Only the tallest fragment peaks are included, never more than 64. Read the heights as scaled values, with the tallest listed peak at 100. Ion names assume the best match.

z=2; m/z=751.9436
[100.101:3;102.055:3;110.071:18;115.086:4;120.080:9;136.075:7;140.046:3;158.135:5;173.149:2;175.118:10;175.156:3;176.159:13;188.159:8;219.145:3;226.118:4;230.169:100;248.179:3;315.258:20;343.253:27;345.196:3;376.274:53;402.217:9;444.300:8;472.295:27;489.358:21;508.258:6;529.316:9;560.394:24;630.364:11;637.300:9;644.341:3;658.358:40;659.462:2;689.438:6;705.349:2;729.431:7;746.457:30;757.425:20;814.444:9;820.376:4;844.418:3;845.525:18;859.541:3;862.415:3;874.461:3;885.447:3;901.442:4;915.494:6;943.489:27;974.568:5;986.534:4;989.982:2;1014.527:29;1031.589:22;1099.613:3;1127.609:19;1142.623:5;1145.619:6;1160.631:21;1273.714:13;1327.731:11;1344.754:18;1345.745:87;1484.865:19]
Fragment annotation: 102.055 imm(E); 230.169 intact tag; 315.258 a1; 343.253 b1; 376.274 y1; 444.300 a2; 472.295 b2; 489.358 y2; 529.316 b3; 560.394 y3; 630.364 a4; 658.358 b4; 689.438 y4; 729.431 y5-17; 746.457 y5; 757.425 b5; 814.444 b6; 845.525 y6; 915.494 a7; 943.489 b7; 974.568 y7; 986.534 a8; 1014.527 b8; 1031.589 y8; 1099.613 a9; 1127.609 b9; 1142.623 y9-18; 1160.631 y9
Likeliest peptide: [TMT6plex]-LEGEVGEALK[TMT6plex] - almost certain, 99%
Formula: C61[13C]8H117N13[15N]2O21; Monoisotopic mass: 1501.8758 Da; Mass error: -2.1 ppm; Bonds covered: 9 of 9; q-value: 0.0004; Taxon: Nematostella vectensis; Observed mass: 1501.873 Da

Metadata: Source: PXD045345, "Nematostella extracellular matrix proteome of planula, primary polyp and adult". Organism of origin: Nematostella vectensis. Conditions of this sample: material: decellularized mesoglea (extracellular matrix). Proteolysis was carried out with trypsin. Instrument of acquisition: Q Exactive.